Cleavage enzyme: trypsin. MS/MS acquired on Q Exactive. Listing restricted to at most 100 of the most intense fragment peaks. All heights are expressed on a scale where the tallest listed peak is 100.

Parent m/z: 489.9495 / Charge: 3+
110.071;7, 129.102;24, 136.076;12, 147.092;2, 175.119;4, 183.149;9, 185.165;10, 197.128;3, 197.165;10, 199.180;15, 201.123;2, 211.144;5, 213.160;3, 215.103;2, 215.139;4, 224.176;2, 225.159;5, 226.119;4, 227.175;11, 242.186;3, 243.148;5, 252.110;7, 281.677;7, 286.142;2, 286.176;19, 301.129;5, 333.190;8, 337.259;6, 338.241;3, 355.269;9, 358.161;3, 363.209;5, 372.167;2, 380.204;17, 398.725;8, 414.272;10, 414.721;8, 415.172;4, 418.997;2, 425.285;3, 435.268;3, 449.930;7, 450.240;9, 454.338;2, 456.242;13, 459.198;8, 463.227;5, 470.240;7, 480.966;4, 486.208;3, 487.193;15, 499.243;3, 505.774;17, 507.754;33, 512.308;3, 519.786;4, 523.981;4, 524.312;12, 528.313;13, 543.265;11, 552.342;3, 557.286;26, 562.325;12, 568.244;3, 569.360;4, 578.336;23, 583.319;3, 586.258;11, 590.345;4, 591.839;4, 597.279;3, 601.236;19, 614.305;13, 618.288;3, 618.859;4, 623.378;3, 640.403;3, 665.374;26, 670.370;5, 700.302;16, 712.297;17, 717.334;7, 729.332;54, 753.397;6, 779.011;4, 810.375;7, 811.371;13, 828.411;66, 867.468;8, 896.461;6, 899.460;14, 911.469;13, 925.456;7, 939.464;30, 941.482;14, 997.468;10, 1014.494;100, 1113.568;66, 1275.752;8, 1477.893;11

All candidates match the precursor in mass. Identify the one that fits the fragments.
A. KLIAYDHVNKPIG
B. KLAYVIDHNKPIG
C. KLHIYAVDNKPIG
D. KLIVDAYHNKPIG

The answer is KLIVDAYHNKPIG, option D.

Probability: 0.99
Fragment annotation:
y3: 286.176
y4: 414.272
y5: 528.313
y6: 665.374
y6^2: 333.190
y7^2: 414.721
y8^2: 450.240
y9: 1014.494
y9^2: 507.754
y10: 1113.568
y10^2: 557.286
y12^2: 670.370
b2: 242.186
b3: 355.269
b4: 454.338
b5: 569.360
b6: 640.403
b10^2: 591.839
y9-17: 997.468
y9-17^2: 499.243
b2-18: 224.176
b2-17: 225.159
b3-18: 337.259
b3-17: 338.241
b5-17: 552.342
b6-17: 623.378
b10-17^2: 583.319
int. AYH: 372.167
int. HNK: 380.204
int. YHN: 415.172
int. AYHN: 486.208
int. DAYH: 487.193
int. YHNK: 543.265
immonium H: 110.071
immonium Y: 136.076